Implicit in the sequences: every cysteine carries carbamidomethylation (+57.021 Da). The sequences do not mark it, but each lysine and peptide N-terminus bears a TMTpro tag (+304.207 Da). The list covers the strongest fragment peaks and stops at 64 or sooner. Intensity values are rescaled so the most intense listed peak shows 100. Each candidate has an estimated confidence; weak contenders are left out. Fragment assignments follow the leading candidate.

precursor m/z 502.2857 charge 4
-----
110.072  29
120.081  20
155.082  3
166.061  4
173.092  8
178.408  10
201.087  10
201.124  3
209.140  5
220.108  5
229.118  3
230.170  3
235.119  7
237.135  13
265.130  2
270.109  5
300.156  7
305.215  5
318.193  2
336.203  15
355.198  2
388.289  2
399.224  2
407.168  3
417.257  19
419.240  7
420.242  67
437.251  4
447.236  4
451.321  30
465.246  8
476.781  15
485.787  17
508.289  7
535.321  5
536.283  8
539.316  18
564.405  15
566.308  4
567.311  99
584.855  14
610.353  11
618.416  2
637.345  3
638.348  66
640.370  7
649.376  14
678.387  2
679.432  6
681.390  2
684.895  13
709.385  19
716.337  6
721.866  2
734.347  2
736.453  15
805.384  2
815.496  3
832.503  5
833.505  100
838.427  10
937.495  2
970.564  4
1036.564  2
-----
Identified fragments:
* 451.32 = y1 +K
* 564.41 = y2 +L
* 679.43 = y3 +D
* 736.45 = y4 +G
* 833.51 = y5 +P
* 417.26 = y5(2+)
* 970.56 = y6 +H
* 485.79 = y6(2+)
* 535.32 = y7(2+) +V
* 584.86 = y8(2+) +V
* 649.38 = y9(2+) +E
* 684.90 = y10(2+) +A
* 420.24 = b1 +D
* 567.31 = b2 +F
* 638.35 = b3 +A
* 709.39 = b4 +A
* 838.43 = b5 +E
* 937.50 = b6 +V
* 1036.56 = b7 +V
* 721.87 = b11(2+)
* 815.50 = y5-H2O
* 476.78 = y6-H2O(2+)
* 640.37 = y9-H2O(2+)
* 539.32 = a2
* 610.35 = a3
* 681.39 = a4
* 155.08 = internal PG
* 173.09 = internal AE-CO
* 201.09 = internal AE
* 201.12 = internal EV-CO
* 209.14 = internal VH-CO
* 229.12 = internal EV
* 235.12 = internal HP
* 237.14 = internal VH
* 270.11 = internal PGD
* 300.16 = internal AEV
* 336.20 = internal VVH
* 399.22 = internal AEVV
* 407.17 = internal HPGD
* 465.25 = internal EVVH
* 110.07 = H immonium
* 120.08 = F immonium
* 305.22 = intact tag
Peptide candidates: {"DFAAEVVHPGDLK": "99%"}
Calculated mass: 2005.1130 Da
Explained intensity: 89%
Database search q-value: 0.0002
Order not shown by the fragments: none

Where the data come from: The sample was prepared from Homo sapiens. Recorded for this sample: strain: HCT116; material: cell lysate; extract: soluble fraction after 48-58 °C heat gradient; multiplexed treatments: water control, O-acetyl-ADP-ribose, ADP-ribose, nicotinamide, NAD, AMP (1 mM each). Proteins were digested with trypsin. Note that the data were acquired on Orbitrap Fusion Lumos with HCD fragmentation.